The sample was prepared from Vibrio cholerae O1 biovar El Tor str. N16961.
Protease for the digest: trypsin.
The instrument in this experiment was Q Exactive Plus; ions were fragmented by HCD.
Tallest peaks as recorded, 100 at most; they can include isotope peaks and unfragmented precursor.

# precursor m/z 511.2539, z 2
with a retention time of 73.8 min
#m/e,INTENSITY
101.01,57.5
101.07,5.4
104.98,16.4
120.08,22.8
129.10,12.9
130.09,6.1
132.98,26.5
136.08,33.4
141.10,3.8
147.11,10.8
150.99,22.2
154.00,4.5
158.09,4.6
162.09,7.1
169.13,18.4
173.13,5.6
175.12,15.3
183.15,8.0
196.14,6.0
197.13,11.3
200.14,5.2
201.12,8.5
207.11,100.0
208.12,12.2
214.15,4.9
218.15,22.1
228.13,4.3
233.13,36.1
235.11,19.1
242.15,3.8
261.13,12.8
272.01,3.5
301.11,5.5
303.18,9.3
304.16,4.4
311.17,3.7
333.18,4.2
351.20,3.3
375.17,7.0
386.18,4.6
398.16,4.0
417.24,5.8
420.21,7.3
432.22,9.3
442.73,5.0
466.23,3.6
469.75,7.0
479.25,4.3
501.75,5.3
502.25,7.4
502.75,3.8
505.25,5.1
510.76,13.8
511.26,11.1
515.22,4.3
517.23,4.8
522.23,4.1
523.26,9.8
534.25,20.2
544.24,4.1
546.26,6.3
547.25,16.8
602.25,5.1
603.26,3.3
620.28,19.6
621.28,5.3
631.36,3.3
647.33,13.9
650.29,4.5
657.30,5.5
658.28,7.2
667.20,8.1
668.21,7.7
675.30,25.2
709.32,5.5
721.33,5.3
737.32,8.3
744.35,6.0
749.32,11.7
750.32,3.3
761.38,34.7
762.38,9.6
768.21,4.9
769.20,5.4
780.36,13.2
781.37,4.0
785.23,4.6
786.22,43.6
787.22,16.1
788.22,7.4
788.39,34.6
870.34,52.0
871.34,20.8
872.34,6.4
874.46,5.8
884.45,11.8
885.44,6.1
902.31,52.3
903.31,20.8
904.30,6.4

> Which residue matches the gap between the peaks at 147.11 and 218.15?
The residue matching the gap of 71.04 is alanine (A), residue mass 71.04.

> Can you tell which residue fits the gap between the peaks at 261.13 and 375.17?
The interval measures 114.04 and matches asparagine (N), residue mass 114.04.

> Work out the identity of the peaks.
[(147.11, "y1"), (218.15, "y2"), (333.18, "y3"), (420.21, "y4"), (534.25, "y5"), (647.33, "y6"), (761.38, "y7"), (874.46, "y8"), (261.13, "b2"), (375.17, "b3"), (129.10, "y1-H2O"), (130.09, "y1-NH3"), (200.14, "y2-H2O"), (201.12, "y2-NH3"), (517.23, "y5-NH3"), (744.35, "y7-NH3"), (197.13, "b2-CH4SO"), (311.17, "b3-CH4SO"), (233.13, "a2"), (479.25, "prec-CH4SO++"), (502.25, "prec-H2O++"), (502.75, "prec-H2O++ isotope"), (762.38, "y7 isotope")]

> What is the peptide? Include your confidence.
M(ox)LNINSDAK
Est. probability: 99%

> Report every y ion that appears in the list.
y1, y2, y3, y4, y5, y6, y7 and y8.

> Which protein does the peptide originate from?
UPF0250 protein VC_0945 (VC_0945, Q9KTF7), residues 1 to 9.

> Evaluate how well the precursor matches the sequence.
Theoretical m/z = 511.2528, thus error = +2.2 ppm.